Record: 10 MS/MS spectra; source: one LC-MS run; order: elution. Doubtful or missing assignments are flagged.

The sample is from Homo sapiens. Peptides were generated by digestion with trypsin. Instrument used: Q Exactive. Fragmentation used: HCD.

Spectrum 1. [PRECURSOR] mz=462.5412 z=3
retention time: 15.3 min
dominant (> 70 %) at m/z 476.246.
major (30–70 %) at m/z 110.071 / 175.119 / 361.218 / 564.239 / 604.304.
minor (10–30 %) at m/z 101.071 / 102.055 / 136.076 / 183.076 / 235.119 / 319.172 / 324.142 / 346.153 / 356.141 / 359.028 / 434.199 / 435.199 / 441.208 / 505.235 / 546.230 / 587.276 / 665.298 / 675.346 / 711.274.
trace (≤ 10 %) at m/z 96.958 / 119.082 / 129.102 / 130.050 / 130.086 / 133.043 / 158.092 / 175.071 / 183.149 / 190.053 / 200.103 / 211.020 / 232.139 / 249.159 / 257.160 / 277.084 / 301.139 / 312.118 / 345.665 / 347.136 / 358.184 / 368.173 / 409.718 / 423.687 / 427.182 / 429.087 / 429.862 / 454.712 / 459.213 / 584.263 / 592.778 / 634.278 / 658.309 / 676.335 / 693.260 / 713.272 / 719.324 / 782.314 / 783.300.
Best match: HPEAEM[Oxidation]AQN[Deamidated]SVR
Conf.: very high
From protein: Junction plakoglobin (JUP, P14923); Species: Homo sapiens; Residues whose order the peaks leave open: H1-P2, E3-A4, S10-V11
Interpreted peaks: 101.07 immonium Q | 102.06 immonium E | 110.07 immonium H | 158.09 y1-NH3 | 175.12 y1 | 200.10 internal AQ | 235.12 b2 | 257.16 y2-NH3 | 277.08 internal EM[Oxidation] | 346.15 b3-H2O | 347.14 b6-H2O²⁺ | 356.14 b6²⁺ | 361.22 y3 | 427.18 internal PEAE | 435.20 b4 | 441.21 precursor-CH4SO³⁺ | 459.21 y4-NH3 | 476.25 y4 | 546.23 b5-H2O | 564.24 b5 | 587.28 y5-NH3 | 604.30 y5 | 658.31 y6-NH3 | 675.35 y6 | 693.26 b6-H2O | 711.27 b6 | 782.31 b7

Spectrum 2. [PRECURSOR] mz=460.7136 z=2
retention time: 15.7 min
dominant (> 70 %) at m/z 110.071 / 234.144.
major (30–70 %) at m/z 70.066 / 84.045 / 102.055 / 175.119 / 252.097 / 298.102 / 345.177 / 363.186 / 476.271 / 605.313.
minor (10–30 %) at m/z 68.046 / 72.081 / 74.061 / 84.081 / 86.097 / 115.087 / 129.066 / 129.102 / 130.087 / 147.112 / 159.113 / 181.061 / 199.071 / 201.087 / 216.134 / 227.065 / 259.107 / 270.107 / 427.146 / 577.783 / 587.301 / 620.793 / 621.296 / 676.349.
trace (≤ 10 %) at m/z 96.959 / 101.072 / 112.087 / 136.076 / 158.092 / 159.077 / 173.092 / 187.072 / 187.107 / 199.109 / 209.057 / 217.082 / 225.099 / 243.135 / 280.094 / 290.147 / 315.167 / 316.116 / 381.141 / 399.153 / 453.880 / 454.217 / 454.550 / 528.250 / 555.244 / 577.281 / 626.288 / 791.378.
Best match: EN[Deamidated]AELESK
Conf.: very high
From protein: Keratin, type I cytoskeletal 39 (KRT39, Q6A163); Species: Homo sapiens; Residues whose order the peaks leave open: none
Interpreted peaks: 84.05 immonium E-H2O | 84.08 immonium K-NH3 | 86.10 immonium L/I | 102.06 a1 | 129.10 y1-H2O | 130.09 y1-NH3 | 147.11 y1 | 159.08 internal N[Deamidated]A-CO | 173.09 internal AE-CO | 187.07 internal N[Deamidated]A | 201.09 internal AE | 216.13 y2-H2O | 217.08 a2 | 227.07 b2-H2O | 234.14 y2 | 243.14 internal EL | 298.10 b3-H2O | 316.12 b3 | 345.18 y3-H2O | 363.19 y3 | 427.15 b4-H2O | 476.27 y4 | 587.30 y5-H2O | 605.31 y5 | 676.35 y6 | 791.38 y7

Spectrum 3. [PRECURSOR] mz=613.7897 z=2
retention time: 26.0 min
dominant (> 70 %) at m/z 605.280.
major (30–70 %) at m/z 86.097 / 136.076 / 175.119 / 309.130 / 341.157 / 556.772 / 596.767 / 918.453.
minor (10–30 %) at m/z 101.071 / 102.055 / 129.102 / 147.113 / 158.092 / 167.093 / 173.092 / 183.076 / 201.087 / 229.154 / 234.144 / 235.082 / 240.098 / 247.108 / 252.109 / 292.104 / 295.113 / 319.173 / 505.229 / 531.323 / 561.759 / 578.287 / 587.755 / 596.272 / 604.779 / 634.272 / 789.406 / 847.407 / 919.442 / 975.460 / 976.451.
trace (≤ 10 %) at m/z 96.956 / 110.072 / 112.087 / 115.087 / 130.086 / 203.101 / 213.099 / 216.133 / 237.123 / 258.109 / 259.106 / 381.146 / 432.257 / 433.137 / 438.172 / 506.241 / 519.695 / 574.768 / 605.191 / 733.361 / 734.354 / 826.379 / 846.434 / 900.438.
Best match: NH[Carbamidomethyl]EEEVGSLR
Conf.: moderate
Interpreted peaks: 86.10 immonium L/I | 102.06 immonium E | 110.07 immonium H | 112.09 immonium R-NH3 | 158.09 y1-NH3 | 175.12 y1 | 292.10 b2-NH3 | 309.13 b2 | 432.26 y4 | 438.17 b3 | 531.32 y5 | 556.77 y9²⁺ | 604.78 precursor-H2O²⁺ | 605.28 precursor-NH3²⁺ | 789.41 y7 | 900.44 y8-H2O | 918.45 y8

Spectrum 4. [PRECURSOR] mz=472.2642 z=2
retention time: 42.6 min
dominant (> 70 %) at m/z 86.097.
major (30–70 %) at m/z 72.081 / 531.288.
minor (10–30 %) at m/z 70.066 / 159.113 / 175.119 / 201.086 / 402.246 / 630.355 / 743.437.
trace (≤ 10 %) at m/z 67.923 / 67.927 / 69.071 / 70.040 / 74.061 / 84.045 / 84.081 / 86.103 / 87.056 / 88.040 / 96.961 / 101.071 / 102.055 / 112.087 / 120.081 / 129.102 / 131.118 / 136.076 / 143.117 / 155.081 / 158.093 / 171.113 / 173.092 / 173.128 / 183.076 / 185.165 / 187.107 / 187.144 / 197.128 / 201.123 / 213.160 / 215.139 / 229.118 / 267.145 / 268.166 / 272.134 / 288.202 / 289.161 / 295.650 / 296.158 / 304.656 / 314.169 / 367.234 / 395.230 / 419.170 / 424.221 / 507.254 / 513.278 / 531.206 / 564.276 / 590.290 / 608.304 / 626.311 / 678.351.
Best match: EALVEINR
Conf.: very high
From protein: Keratin, type I cuticular Ha4 (KRT34, O76011); Species: Homo sapiens; Residues whose order the peaks leave open: E1-A2
Interpreted peaks: 72.08 immonium V | 84.05 immonium E-H2O | 86.10 immonium L/I | 87.06 immonium N | 102.06 a1 | 112.09 immonium R-NH3 | 158.09 y1-NH3 | 173.09 a2 | 175.12 y1 | 183.08 b2-H2O | 185.17 internal LV-CO | 201.09 b2 | 201.12 internal VE-CO | 213.16 internal LV | 229.12 internal VE | 272.13 y2-NH3 | 289.16 y2 | 296.16 b3-H2O | 314.17 b3 | 395.23 b4-H2O | 402.25 y3 | 513.28 y4-H2O | 531.29 y4 | 630.36 y5 | 743.44 y6

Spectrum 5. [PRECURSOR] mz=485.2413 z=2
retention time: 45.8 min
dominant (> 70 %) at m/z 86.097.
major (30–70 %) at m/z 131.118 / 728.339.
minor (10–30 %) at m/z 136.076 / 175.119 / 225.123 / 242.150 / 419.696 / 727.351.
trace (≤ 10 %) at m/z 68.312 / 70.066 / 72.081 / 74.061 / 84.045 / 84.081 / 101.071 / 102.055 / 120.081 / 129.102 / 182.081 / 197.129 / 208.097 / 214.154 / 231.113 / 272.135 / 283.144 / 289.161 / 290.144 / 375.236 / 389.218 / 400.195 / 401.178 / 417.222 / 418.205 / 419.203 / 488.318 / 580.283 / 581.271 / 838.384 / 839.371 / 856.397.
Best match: LQFYQ[Deamidated]NR
Conf.: low
Runners-up: LQFYQN[Deamidated]R (low)
The fragments leave the site open.
Interpreted peaks, assuming the first: 84.05 immonium Q-NH3 | 86.10 immonium L/I | 101.07 immonium Q | 120.08 immonium F | 136.08 immonium Y | 175.12 y1 | 214.15 a2 | 225.12 b2-NH3 | 242.15 b2 | 272.14 y2-NH3 | 289.16 y2 | 389.22 b3 | 400.20 y3-H2O | 401.18 y3-NH3 | 418.21 y3 | 581.27 y4 | 728.34 y5 | 839.37 y6-NH3 | 856.40 y6

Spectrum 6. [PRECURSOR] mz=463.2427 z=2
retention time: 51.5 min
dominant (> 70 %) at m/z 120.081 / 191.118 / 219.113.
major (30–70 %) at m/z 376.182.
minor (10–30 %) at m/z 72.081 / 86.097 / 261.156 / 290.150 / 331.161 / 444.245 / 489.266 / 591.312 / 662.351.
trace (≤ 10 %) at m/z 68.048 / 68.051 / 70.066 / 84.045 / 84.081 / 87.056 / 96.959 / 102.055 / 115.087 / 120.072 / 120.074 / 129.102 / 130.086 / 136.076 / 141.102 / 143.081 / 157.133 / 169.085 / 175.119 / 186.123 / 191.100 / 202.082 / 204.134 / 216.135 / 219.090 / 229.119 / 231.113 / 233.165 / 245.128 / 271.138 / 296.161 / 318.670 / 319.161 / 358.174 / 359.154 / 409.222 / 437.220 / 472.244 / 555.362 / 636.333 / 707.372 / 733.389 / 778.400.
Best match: FDILFN[Deamidated]R
Conf.: low
Interpreted peaks: 86.10 immonium L/I | 120.08 immonium F | 175.12 y1 | 358.17 b3-H2O | 376.18 b3 | 489.27 b4 | 636.33 b5 | 778.40 y6

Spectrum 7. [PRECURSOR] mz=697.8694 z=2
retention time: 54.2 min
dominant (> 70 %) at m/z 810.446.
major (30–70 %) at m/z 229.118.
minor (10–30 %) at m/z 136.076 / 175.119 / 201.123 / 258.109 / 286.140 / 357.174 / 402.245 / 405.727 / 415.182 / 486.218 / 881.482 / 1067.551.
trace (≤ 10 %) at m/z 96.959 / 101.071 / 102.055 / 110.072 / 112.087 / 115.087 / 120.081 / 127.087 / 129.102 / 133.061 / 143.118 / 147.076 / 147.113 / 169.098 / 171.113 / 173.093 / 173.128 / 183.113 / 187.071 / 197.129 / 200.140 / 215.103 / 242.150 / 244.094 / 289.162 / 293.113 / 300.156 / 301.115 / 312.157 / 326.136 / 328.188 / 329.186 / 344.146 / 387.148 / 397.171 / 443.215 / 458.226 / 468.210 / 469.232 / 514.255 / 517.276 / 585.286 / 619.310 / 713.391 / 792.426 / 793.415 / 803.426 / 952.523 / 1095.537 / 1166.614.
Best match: VEVDAAPPVDLNR
Conf.: very high
From protein: Keratin, type I cuticular Ha5 (KRT35, Q92764); Species: Homo sapiens; Residues whose order the peaks leave open: V1-E2, P8-V9
Interpreted peaks: 102.06 immonium E | 112.09 immonium R-NH3 | 169.10 internal AP | 175.12 y1 | 187.07 internal DA | 197.13 internal PV | 201.12 a2 | 215.10 internal VD | 229.12 b2 | 258.11 internal DAA | 286.14 internal VDA | 289.16 y2 | 312.16 internal PVD | 326.14 internal EVD-H2O | 328.19 b3 | 344.15 internal EVD | 357.17 internal VDAA | 402.25 y3 | 405.73 y7²⁺ | 415.18 internal EVDA | 443.22 b4 | 514.26 b5 | 517.28 y4 | 585.29 b6 | 713.39 y6 | 792.43 y7-H2O | 793.42 y7-NH3 | 810.45 y7 | 881.48 y8 | 952.52 y9 | 1067.55 y10 | 1166.61 y11

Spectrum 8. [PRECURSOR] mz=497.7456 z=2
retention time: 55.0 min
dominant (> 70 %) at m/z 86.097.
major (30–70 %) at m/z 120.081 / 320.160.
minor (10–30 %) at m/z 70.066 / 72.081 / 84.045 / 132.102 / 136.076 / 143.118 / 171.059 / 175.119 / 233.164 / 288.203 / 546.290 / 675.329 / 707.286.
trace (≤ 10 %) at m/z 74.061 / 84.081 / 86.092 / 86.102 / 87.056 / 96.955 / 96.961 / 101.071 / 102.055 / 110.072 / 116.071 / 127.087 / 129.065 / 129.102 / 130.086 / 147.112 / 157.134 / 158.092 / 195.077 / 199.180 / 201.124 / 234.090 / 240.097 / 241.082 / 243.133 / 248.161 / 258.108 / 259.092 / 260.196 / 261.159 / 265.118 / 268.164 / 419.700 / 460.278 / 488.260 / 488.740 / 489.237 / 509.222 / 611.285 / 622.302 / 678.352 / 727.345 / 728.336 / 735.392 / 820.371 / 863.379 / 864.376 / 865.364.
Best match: [Carbamyl]-LYEEEIR
Conf.: moderate
Interpreted peaks: 84.05 immonium E-H2O | 86.10 immonium L/I | 102.06 immonium E | 129.10 a1 | 136.08 immonium Y | 158.09 y1-NH3 | 175.12 y1 | 241.08 internal EE-H2O | 243.13 internal EI | 259.09 internal EE | 288.20 y2 | 320.16 b2 | 419.70 y6²⁺ | 488.74 precursor-H2O²⁺ | 546.29 y4 | 675.33 y5 | 707.29 b5 | 820.37 b6

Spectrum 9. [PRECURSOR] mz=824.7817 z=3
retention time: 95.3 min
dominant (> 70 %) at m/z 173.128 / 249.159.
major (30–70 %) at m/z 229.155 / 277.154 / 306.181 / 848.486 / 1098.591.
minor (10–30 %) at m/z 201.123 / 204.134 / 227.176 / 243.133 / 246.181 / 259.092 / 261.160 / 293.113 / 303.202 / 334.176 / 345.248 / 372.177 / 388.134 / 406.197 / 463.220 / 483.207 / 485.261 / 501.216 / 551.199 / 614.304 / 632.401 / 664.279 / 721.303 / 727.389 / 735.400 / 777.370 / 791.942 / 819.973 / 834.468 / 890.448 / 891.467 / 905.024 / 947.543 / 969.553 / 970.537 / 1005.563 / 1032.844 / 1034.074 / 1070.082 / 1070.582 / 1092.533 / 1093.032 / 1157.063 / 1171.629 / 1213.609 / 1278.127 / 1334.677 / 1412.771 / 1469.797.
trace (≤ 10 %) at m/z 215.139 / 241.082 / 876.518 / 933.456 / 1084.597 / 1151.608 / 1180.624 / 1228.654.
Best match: LYEEEIR[Methyl]ILQSHISDTSVVVK
Conf.: low
Runners-up: LYEEEIIR[Methyl]LQSHISDTSVVVK (very low)
These differ by one swap of neighbours.
Interpreted peaks, assuming the first: 173.13 y3²⁺ | 201.12 internal IS | 215.14 internal EI-CO | 227.18 internal IL | 229.16 y2-NH3 | 241.08 internal EE-H2O | 243.13 internal EI | 246.18 y2 | 249.16 a2 | 259.09 internal EE | 277.15 b2 | 293.11 internal YE | 345.25 y3 | 372.18 internal EEI | 388.13 internal EEE | 406.20 b3 | 501.22 internal EEEI | 551.20 internal YEEE | 632.40 y6 | 664.28 b5 | 777.37 b6 | 848.49 y15²⁺ | 905.02 y16²⁺ | 947.54 y9 | 969.55 y17²⁺ | 1034.07 y18²⁺ | 1084.60 y10 | 1098.59 y19²⁺ | 1171.63 y11 | 1412.77 y13

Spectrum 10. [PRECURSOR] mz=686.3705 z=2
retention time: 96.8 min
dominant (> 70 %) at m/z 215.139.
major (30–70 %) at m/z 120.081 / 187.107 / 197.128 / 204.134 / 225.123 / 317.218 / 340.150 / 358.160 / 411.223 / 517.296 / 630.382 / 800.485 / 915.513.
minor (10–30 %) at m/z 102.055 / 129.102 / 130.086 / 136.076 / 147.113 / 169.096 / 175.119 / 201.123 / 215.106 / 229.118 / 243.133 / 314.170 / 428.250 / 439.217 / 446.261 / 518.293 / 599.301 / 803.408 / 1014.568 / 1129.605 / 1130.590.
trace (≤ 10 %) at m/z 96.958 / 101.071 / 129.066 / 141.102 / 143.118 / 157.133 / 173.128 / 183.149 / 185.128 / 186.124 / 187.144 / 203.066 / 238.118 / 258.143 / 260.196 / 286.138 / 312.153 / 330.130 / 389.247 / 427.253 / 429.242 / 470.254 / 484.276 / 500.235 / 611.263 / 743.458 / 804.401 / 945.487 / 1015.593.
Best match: ELDVDGIIAEIK[Carbamidomethyl]
Conf.: low
Runners-up: ELDVDGIIAE[Carbamidomethyl]IK (very low)
The fragments leave the site open.
Interpreted peaks, assuming the first: 102.06 a1 | 157.13 internal IA-CO | 185.13 internal IA | 186.12 y1-H2O | 187.11 y1-NH3 | 201.12 internal LD-CO | 204.13 y1 | 215.14 a2 | 225.12 b2-H2O | 229.12 internal LD | 243.13 b2 | 286.14 internal DGI | 314.17 internal IAE | 317.22 y2 | 330.13 internal DVD | 340.15 b3-H2O | 358.16 b3 | 427.25 internal IIAE | 428.25 y3-H2O | 439.22 b4-H2O | 446.26 y3 | 517.30 y4 | 611.26 b6-H2O | 630.38 y5 | 743.46 y6 | 800.49 y7 | 915.51 y8 | 1129.61 y10